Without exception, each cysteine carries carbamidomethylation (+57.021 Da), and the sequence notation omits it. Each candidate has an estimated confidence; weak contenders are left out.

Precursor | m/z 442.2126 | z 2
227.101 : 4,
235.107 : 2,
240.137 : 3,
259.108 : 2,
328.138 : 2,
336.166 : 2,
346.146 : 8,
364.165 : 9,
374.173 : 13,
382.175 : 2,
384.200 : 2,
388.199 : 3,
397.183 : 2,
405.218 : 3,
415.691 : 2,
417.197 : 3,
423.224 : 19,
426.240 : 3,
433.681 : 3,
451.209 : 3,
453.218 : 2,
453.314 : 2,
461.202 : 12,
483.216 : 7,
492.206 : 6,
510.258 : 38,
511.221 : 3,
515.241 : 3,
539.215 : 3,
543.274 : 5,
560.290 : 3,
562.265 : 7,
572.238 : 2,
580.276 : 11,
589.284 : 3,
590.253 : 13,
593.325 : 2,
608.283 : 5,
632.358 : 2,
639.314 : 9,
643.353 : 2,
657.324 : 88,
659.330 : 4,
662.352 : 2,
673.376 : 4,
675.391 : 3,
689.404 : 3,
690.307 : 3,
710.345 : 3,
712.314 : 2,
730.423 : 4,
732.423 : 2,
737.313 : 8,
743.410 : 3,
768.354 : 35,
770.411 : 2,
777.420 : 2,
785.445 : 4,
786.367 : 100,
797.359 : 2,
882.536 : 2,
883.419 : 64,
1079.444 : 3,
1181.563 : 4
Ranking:
1) PEFSFEK	99%
Chemical formula: C42H58N8O13 | Calculated monoisotopic mass: 882.4123 Da | Share of listed intensity explained: 73% | Cleavages seen: 5 of 6 | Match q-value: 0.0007 | Order not shown by the fragments: F5-E6
Matched peaks: 423.224 (y3), 510.258 (y4), 657.324 (y5), 786.367 (y6), 227.101 (b2), 374.173 (b3), 461.202 (b4), 737.313 (b6), 405.218 (y3-H2O), 639.314 (y5-H2O), 768.354 (y6-H2O), 590.253 (b5-H2O), 883.419 (precursor), 235.107 (FS internal), 364.165 (FSF-H2O internal), 382.175 (FSF internal), 511.221 (EFSF internal)

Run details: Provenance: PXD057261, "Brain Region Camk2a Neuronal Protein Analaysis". Source species: Mus musculus. Conditions of this sample: extract: BONCAT-labelled protein enrichment (DBCO beads). The proteins were cleaved with trypsin. Measured on timsTOF Pro.